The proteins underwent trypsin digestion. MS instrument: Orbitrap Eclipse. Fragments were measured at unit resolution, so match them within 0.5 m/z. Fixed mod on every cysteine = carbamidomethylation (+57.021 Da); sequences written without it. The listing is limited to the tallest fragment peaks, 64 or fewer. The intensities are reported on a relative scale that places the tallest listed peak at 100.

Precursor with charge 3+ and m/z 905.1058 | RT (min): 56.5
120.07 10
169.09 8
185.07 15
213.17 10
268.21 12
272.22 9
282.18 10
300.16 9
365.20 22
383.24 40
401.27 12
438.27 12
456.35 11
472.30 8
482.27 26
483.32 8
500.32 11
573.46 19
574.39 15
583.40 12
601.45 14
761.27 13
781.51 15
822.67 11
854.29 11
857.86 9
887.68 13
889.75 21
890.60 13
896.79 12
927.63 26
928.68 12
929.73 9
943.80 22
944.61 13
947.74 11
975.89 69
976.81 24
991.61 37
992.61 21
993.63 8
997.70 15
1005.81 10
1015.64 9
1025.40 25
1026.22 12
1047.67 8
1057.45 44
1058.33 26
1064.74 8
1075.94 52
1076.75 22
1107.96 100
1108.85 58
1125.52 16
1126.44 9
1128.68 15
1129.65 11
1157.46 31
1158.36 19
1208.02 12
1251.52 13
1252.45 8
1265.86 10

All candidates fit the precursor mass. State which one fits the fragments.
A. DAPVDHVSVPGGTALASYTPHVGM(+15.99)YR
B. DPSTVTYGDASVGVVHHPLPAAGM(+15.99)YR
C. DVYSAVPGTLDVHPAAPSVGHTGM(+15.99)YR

B fits best. Per candidate, the matched b and y ions number 4 for A, 19 for B and 4 for C.

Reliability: 99%
What each peak is:
  1107.96 y21++
  975.89 y19++
  1057.45 y20++
  383.24 b4-H2O
  991.61 y9
  1157.46 y22++
  482.27 b5-H2O
  889.75 y17++
  992.61 y9 M+1
  185.07 a2
  781.51 y7
  1128.68 y10
  601.45 b6 or b18-H2O+++
  1251.52 y24++
  761.27 y14++
  1208.02 y23++
  401.27 b4
  854.29 y16++
  1129.65 y10 M+1
  500.32 b5
  1265.86 y11
  282.18 b3-H2O
  213.17 b2
  300.16 b3
  1015.64 b20++
  483.32 b5-H2O M+1